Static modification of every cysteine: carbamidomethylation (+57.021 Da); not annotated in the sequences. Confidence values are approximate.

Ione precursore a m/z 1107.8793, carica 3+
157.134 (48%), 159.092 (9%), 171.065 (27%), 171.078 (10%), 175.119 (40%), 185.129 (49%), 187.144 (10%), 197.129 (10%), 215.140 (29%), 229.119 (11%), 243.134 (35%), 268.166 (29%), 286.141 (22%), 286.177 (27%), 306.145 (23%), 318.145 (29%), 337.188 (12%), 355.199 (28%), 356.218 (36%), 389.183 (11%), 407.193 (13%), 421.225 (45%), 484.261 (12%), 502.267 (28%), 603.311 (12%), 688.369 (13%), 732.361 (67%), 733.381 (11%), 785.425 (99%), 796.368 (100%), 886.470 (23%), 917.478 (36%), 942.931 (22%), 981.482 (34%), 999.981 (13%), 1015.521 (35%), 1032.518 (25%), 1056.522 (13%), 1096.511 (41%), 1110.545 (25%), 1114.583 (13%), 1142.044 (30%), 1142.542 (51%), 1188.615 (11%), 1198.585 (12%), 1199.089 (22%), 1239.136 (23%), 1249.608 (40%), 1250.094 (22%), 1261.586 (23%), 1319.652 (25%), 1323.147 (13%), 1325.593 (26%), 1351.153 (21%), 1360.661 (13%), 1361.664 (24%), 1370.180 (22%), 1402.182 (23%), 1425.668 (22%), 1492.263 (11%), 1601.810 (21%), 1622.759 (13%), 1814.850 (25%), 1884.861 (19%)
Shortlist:
1) ALTSFTGFTIGDILAQNFVNDDGKPYDVM(ox)R [90%]
Molecular formula: C148H225N37O48S | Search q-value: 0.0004 | From protein: Mpv17-like protein (THAPSDRAFT_31705, B8BUR3) | Position in protein: 5-34 | Observed mass: 3320.616 Da
Assigned peaks: 157.13: a2; 175.12: y1; 185.13: b2; 268.17: b3-H2O; 286.14: IGD internal; 286.18: b3; 306.15: FTG internal; 355.20: b4-H2O; 407.19: TGFT internal; 421.23: y3; 502.27: b5-H2O; 603.31: b6-H2O; 796.37: y6; 942.93: y16^2; 981.48: y8; 1032.52: y9-CH4SO; 1096.51: y9; 1142.04: y20^2; 1142.54: y20^2 13C; 1198.59: y21^2; 1199.09: y21^2 13C; 1261.59: y11-CH4SO; 1325.59: y11; 1351.15: y24^2; 1360.66: y12-CH4SO; 1884.86: y16

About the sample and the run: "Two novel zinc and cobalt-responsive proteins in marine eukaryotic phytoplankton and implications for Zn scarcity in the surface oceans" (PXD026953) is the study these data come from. Proteolysis: trypsin. Data were collected on Q Exactive.